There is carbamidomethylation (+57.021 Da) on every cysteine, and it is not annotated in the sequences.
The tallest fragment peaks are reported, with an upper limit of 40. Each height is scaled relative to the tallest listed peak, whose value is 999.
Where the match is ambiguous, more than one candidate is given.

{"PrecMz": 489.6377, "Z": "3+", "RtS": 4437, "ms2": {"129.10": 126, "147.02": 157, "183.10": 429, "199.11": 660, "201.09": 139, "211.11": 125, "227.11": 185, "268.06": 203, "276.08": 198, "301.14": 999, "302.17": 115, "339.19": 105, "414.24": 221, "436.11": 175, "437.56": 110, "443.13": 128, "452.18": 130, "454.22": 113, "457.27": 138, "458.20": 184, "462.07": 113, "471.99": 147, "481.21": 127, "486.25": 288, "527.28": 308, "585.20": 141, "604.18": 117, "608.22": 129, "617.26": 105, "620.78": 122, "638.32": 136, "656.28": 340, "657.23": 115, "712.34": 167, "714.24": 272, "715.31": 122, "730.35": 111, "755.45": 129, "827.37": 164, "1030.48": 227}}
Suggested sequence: IIPIGAFVEILPGK - high, 99%
Modified residues: none | Elemental formula: C72H119N15O17 | Theoretical neutral mass: 1465.8908 Da | Precursor error: +0.3 ppm | Share of listed intensity explained: 50% | Backbone bonds with an ion: 9 of 13 | Measured neutral mass: 1465.891 Da
Peak identities: 129.10 -> y1-H2O, 147.02 -> y1, 199.11 -> a2, 227.11 -> b2, 301.14 -> y3, 414.24 -> y4, 452.18 -> y8++, 527.28 -> y5, 620.78 -> y12++, 638.32 -> y6-H2O, 656.28 -> y6, 657.23 -> y6 13C, 712.34 -> b7, 755.45 -> y7, 1030.48 -> y10

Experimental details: 100–120 l seawater filtered on 3 µm and 0.2 µm filters; SDS/HEPES extraction, magnetic bead (SP3) cleanup, trypsin digestion; C18 nanoLC, 100-min gradient, Orbitrap Fusion DDA with ion-trap MS/MS; label-free spectral counting. Sample details: organism: marine plankton community; material: filtered near-surface seawater particles. Protease: trypsin. Instrument for these spectra: Orbitrap Fusion. Fragments were measured at unit resolution, so match them within 0.5 m/z.